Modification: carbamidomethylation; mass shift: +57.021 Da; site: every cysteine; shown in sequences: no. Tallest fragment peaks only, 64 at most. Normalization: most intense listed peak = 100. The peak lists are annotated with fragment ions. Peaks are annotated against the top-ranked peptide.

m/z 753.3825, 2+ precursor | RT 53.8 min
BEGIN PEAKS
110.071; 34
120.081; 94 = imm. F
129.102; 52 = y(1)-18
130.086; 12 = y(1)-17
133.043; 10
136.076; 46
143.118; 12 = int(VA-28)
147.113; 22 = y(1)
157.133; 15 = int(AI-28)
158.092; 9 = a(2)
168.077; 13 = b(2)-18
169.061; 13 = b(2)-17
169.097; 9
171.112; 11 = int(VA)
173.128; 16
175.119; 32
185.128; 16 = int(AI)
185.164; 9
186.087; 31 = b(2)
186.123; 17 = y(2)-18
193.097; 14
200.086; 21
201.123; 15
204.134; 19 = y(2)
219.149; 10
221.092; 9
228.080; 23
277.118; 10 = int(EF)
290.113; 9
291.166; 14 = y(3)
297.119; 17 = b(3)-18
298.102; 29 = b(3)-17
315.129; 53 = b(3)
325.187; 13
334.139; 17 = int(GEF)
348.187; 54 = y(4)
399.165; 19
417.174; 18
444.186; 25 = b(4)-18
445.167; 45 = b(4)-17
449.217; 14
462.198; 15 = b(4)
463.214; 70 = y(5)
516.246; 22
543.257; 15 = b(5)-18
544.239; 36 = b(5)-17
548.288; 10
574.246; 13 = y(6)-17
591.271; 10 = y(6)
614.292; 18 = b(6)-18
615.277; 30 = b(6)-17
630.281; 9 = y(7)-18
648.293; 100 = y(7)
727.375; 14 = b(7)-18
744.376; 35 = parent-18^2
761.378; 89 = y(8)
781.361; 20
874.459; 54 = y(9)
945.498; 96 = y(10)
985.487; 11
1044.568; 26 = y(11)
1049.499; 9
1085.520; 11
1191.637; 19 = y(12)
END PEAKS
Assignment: QGEFVAILGQN[+0.9840]GSGK (prob. 99%)
Modifications: deamidation on N11; Monoisotopic mass: 1504.7522 Da; Precursor error: -1.1 ppm; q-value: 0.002; Neutral mass: 1504.750 Da

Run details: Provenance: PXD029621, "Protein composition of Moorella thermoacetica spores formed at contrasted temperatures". The origin of the sample is Moorella thermoacetica ATCC 39073. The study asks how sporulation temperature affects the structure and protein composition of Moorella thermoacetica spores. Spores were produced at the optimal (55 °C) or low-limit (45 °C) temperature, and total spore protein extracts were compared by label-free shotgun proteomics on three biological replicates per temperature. Proteins were digested with trypsin. Instrument used: Exactive Plus. Fragmentation used: HCD.